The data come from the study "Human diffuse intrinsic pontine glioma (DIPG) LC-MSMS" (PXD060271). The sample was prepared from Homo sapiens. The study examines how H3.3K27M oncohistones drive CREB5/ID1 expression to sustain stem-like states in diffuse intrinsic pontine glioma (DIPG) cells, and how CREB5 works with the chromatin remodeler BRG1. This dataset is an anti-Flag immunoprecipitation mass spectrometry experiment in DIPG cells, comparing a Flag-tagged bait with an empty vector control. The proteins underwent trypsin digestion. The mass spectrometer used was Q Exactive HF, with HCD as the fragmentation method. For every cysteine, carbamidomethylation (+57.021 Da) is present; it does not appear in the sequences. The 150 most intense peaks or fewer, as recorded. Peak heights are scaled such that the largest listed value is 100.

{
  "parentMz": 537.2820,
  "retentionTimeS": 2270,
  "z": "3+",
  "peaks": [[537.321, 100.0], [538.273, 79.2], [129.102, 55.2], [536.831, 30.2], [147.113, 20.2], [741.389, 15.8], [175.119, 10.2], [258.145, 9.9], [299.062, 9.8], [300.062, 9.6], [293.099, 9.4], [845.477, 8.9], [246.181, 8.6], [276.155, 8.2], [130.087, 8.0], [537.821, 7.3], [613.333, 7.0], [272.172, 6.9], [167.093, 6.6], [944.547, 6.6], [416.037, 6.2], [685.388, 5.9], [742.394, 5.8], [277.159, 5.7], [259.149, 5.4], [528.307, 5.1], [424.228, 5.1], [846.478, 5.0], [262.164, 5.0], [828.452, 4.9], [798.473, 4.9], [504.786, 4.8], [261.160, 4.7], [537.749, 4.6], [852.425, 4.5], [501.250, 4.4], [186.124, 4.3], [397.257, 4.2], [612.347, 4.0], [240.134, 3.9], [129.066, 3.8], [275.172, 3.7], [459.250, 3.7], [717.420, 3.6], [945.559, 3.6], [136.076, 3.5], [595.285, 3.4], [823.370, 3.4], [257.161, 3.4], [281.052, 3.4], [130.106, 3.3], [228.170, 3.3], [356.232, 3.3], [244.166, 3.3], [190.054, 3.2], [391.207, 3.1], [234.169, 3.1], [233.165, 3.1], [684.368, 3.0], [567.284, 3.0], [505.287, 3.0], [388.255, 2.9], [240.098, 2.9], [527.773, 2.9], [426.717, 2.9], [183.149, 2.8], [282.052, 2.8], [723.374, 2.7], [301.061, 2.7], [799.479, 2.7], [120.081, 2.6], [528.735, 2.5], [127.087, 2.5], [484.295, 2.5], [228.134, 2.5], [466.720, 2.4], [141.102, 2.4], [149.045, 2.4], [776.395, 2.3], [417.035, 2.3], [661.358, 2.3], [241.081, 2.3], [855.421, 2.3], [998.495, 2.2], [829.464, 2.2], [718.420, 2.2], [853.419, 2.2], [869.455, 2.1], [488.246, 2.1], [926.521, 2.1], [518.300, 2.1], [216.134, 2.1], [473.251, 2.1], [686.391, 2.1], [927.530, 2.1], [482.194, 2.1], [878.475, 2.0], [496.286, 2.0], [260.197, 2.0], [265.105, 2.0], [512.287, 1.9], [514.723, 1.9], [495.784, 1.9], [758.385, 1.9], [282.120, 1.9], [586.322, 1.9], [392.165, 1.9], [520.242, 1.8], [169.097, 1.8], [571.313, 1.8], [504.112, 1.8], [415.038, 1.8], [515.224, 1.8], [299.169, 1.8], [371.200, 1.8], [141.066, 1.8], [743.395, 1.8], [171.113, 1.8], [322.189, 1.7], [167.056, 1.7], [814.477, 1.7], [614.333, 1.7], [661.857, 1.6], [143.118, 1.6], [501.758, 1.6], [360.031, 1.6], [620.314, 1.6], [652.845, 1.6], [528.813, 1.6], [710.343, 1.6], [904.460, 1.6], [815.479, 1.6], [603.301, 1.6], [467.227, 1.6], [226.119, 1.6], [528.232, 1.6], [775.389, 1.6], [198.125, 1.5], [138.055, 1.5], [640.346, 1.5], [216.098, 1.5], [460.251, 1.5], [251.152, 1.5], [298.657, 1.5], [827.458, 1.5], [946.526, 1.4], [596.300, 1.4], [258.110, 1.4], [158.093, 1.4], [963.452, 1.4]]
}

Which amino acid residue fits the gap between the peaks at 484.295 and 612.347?
The difference is 128.052, which corresponds to glutamine (Q), residue mass 128.059.

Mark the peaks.
y1 147.113
y2 260.197
y3 397.257
y4 512.287
y5 613.333
y6 684.368
y9 998.495
b2 186.124
b4 356.232
b6 484.295
b7 612.347
b8 741.389
b8 2+ 371.200
b9 869.455
y1-H2O 129.102
y1-NH3 130.087
y5-NH3 596.300
y5-NH3 2+ 298.657
b2-NH3 169.097
b3-NH3 226.119
b5-H2O 2+ 198.125
b8-H2O 723.374
b9-NH3 852.425
b9-NH3 2+ 426.717
internal GLG 228.134
internal TDHI 467.227
y1-H2O 13C 130.106
y5 13C 614.333
b8 13C 742.394
b8 13C2 743.395

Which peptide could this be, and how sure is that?
GKGLGAQEQGATDHIK
Conf.: 99%
Not ruled out: nothing close